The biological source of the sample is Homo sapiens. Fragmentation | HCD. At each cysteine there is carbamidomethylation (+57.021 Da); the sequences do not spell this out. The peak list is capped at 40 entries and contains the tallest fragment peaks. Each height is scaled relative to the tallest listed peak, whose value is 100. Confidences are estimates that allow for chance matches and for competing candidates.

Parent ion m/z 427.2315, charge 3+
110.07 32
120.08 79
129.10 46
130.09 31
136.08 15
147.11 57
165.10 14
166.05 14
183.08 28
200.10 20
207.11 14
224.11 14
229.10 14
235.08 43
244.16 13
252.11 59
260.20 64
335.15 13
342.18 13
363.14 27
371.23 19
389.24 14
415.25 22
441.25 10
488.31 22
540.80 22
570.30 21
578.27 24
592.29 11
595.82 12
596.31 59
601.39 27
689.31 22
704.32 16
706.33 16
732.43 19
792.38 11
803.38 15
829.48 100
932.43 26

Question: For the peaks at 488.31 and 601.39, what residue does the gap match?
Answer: Taking the difference yields 113.08, in agreement with leucine or isoleucine (L/I), residue mass 113.08.

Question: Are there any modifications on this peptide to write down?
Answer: None.

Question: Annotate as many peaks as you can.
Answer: y1 +K (147.11) | y2 +L (260.20) | y3 +E (389.24) | y4 +V (488.31) | y5 +L (601.39) | y6 +M (732.43) | y7 +P (829.48) | y7 2+ (415.25) | y9 2+ +NH (540.80) | b2 +AQ (200.10) | b7 (792.38) | y1-H2O (129.10) | y1-NH3 (130.09) | y3-H2O (371.23) | y10-H2O 2+ (595.82) | y10-NH3 2+ (596.31) | b2-NH3 (183.08) | int NH-CO (224.11) | int PM (229.10) | int NH (252.11) | int PMLV (441.25) | int PMLVE (570.30) | imm. H (110.07)

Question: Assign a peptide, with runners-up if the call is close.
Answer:
1) AQNHPMLVELK, confident, 99%